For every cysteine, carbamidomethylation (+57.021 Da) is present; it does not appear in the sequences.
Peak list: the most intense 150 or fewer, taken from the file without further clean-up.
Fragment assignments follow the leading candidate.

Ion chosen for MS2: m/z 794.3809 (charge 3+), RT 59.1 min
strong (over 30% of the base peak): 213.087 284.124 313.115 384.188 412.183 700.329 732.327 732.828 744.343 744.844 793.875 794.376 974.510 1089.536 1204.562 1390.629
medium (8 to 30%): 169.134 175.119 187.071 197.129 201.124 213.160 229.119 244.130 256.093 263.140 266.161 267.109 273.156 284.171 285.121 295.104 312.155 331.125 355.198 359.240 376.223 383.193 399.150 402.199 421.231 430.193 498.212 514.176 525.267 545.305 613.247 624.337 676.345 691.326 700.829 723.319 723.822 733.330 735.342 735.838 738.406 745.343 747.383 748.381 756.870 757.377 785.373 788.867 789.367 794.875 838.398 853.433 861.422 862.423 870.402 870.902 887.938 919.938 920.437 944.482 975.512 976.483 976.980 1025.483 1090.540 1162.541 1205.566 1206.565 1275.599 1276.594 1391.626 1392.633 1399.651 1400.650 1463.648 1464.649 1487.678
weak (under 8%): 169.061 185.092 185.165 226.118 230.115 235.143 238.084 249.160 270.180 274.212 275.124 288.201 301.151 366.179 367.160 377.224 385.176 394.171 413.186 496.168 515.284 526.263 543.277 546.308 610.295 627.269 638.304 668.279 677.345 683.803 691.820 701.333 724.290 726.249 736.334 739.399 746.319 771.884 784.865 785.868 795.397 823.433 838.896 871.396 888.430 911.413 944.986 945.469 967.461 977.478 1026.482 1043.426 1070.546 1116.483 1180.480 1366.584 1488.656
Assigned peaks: 169.061 b2-18 | 187.071 b2 | 226.118 internal SGV-18 | 244.130 internal SGV | 256.093 b3-18 | 266.161 y2-18 | 270.180 internal GVL | 284.171 y2 | 301.151 internal GSGV | 313.115 b4-18 | 331.125 b4 | 376.223 internal LVY | 377.224 internal LVY iso1 | 402.199 a5 | 412.183 b5-18 | 413.186 b5-18 iso1 | 421.231 y3 | 430.193 b5 | 515.284 a6 | 525.267 b6-18 | 543.277 b6 | 624.337 b7-18 | 683.803 y12^2 | 700.329 y13-64^2 | 700.829 y13-64^2 iso1 | 701.333 y13-64^2 iso2 | 723.319 y13-18^2 | 723.822 y13-18^2 iso1 | 732.327 y13^2 | 732.828 y13^2 iso1 | 733.330 y13^2 iso2 | 738.406 y6 | 756.870 y14-64^2 | 757.377 y14-64^2 iso1 | 788.867 y14^2 | 789.367 y14^2 iso1 | 838.398 y15-64^2 | 838.896 y15-64^2 iso1 | 853.433 y7 | 870.402 y15^2 | 870.902 y15^2 iso1 | 871.396 y15^2 iso2 | 887.938 y16-64^2 | 919.938 y16^2 | 920.437 y16^2 iso1 | 944.482 y17-64^2 | 944.986 y17-64^2 iso1 | 976.483 y17^2 | 976.980 y17^2 iso1 | 977.478 y17^2 iso2 | 1025.483 y9 | 1026.482 y9 iso1 | 1089.536 y20-17^2 | 1162.541 y10 | 1366.584 y12 | 1399.651 y13-64 | 1400.650 y13-64 iso1 | 1463.648 y13 | 1464.649 y13 iso1
Putative peptide: EGSGVLVYLPGM(+15.99)HGDDFGIHHK 99%
Modifications: oxidation on M12
Molecular formula: C106H157N29O32S
Calculated monoisotopic mass: 2380.1270 Da
Precursor error: -2.6 ppm
Intensity explained: 40%
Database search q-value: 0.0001
From protein: 3,4-dihydroxy-2-butanone 4-phosphate synthase (ribBA, Q1D6W6)
Location: 289-310
Observed mass: 2380.121 Da

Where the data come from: Sample organism: Myxococcus xanthus DK 1622. Experimental condition: strain: DK1622 derivative. Proteolytic enzyme: trypsin. What were the spectra measured on? Q Exactive.